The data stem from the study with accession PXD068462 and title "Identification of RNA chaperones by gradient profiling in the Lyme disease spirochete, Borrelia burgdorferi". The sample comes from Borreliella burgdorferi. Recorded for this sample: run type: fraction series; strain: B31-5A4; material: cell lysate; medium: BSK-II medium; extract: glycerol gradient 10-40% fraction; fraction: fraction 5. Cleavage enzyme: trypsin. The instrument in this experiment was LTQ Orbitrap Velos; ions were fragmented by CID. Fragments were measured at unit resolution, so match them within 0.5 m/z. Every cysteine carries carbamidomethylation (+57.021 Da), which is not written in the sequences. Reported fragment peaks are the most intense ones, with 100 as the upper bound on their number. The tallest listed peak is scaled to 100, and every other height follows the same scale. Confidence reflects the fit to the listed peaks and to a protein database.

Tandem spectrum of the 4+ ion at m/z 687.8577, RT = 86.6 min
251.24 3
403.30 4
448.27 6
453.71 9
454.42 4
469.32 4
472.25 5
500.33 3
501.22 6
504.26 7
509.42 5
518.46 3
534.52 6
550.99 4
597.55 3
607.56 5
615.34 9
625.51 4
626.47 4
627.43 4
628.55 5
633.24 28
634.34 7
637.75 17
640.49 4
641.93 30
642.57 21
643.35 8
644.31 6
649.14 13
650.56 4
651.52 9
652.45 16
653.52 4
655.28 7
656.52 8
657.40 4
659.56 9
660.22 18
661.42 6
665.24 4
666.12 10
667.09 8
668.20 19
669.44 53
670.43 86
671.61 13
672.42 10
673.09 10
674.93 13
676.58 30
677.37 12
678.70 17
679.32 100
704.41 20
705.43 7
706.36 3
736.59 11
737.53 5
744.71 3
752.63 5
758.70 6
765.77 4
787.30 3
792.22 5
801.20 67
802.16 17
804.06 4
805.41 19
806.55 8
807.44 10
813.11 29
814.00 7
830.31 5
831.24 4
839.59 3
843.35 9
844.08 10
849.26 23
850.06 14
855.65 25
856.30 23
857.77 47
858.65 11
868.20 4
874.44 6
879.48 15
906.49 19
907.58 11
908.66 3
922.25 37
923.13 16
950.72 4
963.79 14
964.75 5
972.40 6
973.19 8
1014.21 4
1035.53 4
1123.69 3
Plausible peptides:
* IAKYNQLIRIEEELETTAEYHGK [99%]
Modifications: none
Elemental formula: C122H194N32O40
Backbone bonds with an ion: 11 of 22
From protein: Enolase (eno, O51312)
Location: 402-424
Taxon: Borreliella burgdorferi
Stretches of unproven order: Y4-E12, Y20-K23
Peak annotations: 453.71 (y8(2+)) | 504.26 (y4) | 615.34 (y5-H2O or b15(3+)) | 633.24 (y5) | 634.34 (y5 M+1) | 704.41 (y6) | 705.43 (y6 M+1) | 736.59 (b12(2+)) | 801.20 (b13(2+)) | 805.41 (y7) | 806.55 (y7 M+1) | 813.11 (y20(3+)) | 855.65 (y21(3+)) | 857.77 (b14(2+)) | 879.48 (y22(3+)) | 906.49 (y8) | 907.58 (y8 M+1) | 922.25 (b15(2+)) | 963.79 (b16-H2O(2+)) | 1035.53 (y9)